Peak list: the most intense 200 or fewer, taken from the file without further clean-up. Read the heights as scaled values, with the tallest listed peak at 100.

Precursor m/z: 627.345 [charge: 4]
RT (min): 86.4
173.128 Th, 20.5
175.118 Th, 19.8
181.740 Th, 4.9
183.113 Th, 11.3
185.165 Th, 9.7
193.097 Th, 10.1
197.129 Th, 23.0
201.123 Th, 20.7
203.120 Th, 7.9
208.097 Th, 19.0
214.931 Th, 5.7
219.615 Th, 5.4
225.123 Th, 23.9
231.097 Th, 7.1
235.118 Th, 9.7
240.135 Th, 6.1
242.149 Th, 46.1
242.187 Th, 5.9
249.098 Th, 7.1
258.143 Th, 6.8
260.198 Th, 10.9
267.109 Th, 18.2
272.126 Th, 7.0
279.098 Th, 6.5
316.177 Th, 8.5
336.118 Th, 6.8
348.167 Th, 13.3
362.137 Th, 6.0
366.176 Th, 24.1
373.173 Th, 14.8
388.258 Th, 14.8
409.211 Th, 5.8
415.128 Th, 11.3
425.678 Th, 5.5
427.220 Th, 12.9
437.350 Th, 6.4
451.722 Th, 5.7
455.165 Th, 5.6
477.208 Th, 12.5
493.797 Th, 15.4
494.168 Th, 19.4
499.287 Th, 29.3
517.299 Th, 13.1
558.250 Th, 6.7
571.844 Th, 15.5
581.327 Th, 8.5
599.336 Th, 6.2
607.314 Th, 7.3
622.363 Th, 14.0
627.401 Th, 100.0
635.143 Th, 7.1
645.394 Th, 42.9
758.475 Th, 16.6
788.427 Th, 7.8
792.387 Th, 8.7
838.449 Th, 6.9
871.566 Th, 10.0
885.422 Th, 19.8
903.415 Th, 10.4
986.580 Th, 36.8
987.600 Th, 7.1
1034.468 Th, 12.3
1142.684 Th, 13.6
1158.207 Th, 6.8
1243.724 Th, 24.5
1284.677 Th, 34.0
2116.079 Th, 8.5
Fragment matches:
225.123,b(2)-17
240.135,internal VTG-18
242.149,b(2)
242.187,y(2)-18
258.143,internal VTG
260.198,y(2)
272.126,internal GVD
348.167,internal VEH-18
362.137,internal TEM
366.176,internal VEH
373.173,internal TGVD
388.258,y(3)
427.220,internal PVTE
493.797,y(8)^2
499.287,y(4)-18
517.299,y(4)
571.844,y(10)^2
607.314,b(5)
622.363,y(11)^2
645.394,y(5)
758.475,y(6)
871.566,y(7)
986.580,y(8)
1142.684,y(10)
1243.724,y(11)
First choice: IQVEHPVTEMVTGVDLIKEQIK [near certain, 99%]
PTMs: none
Elemental formula: C111H188N28O35S
Theoretical neutral mass: 2505.3513 Da
Bonds covered: 11 of 21
Order taken from the database: I1-Q2, V3-H5, P6-V11, G13-V14, I21-K22

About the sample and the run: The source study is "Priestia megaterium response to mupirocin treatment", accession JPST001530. The biological material was derived from Priestia megaterium NBRC 15308 = ATCC 14581. Proteomic analysis of Priestia megaterium cells on a Q Exactive mass spectrometer. Conditions of this sample: strain: NBRC 15308 (ATCC 14581). Proteolysis was carried out with trypsin. The mass spectrometer used for acquisition was Q Exactive.